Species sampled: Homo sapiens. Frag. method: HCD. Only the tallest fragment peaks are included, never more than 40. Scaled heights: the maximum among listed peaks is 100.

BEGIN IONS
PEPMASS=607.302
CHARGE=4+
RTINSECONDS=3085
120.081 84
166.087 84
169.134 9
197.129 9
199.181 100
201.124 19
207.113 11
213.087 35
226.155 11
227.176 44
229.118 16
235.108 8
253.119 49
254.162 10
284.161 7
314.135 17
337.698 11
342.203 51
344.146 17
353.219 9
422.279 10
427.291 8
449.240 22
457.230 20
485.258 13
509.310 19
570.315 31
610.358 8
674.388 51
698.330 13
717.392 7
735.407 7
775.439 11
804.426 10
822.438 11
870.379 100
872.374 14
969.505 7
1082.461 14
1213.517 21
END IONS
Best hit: LLDLDPRPTMDGDPDTPKPVSF
Estimated confidence: probable, 90%
PTMs: none
Chemical formula: C107H168N26O36S
Monoisotopic mass: 2425.1835 Da
Matched intensity: 78%
Backbone bonds with an ion: 8 of 21
Protein's organism: Homo sapiens
Measured neutral mass: 2425.179 Da
Identified fragments: 199.18 [a(2)] | 120.08 [Imm-F] | 166.09 [y(1)] | 342.20 [b(3)] | 674.39 [y(6)] | 253.12 [y(2)] | 227.18 [b(2)] | 213.09 [int(DP)] | 570.32 [b(5)] | 449.24 [y(4)] | 457.23 [int(LDLD)] | 509.31 [int(PKPVS)] | 201.12 [int(LD-CO)] | 314.14 [int(PDT)] | 344.15 [int(DLD)] | 229.12 [int(LD)] | 485.26 [y(9)-H2O(2+)] | 698.33 [int(PRPTMD)] | 775.44 [y(7)] | 337.70 [y(6)(2+)] | 226.16 [int(PK)] | 254.16 [int(PR)] | 422.28 [int(PKPV)] | 169.13 [int(PV-CO)] | 197.13 [int(PV)] | 235.11 [y(2)-H2O] | 969.51 [y(9)-H2O] | 284.16 [int(PVS)]